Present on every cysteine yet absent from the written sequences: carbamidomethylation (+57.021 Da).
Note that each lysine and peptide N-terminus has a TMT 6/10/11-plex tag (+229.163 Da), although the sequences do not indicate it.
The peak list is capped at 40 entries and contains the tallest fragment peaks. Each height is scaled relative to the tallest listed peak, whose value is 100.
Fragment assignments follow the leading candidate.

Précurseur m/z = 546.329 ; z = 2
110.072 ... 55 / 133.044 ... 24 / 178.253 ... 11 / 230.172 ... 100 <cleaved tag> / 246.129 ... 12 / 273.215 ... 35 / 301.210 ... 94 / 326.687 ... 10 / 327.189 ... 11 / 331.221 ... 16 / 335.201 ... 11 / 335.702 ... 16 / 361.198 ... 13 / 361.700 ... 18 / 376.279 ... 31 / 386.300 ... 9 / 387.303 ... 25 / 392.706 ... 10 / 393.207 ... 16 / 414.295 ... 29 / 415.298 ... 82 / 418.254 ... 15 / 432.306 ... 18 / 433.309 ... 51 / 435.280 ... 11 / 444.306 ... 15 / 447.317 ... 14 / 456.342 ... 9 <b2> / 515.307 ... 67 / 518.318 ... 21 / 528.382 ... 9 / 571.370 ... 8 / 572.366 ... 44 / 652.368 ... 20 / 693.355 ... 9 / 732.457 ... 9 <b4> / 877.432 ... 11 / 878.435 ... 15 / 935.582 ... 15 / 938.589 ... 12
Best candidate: LLFEANR
Confidence: good
Elemental formula: C47[13C]4H83N12[15N]O13 | Source protein: HEPN domain protein (Dhaf_4163, B8FTS9) | Residues: 32-38 | Species: Desulfitobacterium hafniense | Neutral mass: 1090.643 Da | Order taken from the database: L1-L2, F3-E4, A5-R7

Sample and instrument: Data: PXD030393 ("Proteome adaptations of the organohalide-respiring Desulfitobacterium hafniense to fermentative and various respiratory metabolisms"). The sample derives from Desulfitobacterium hafniense DCB-2. Sample details: strain: DCB-2; material: cells; extract: OFF-Gel peptide fraction; fraction: 04. The digest was prepared with trypsin. Run on Orbitrap Fusion Lumos, fragmented with HCD.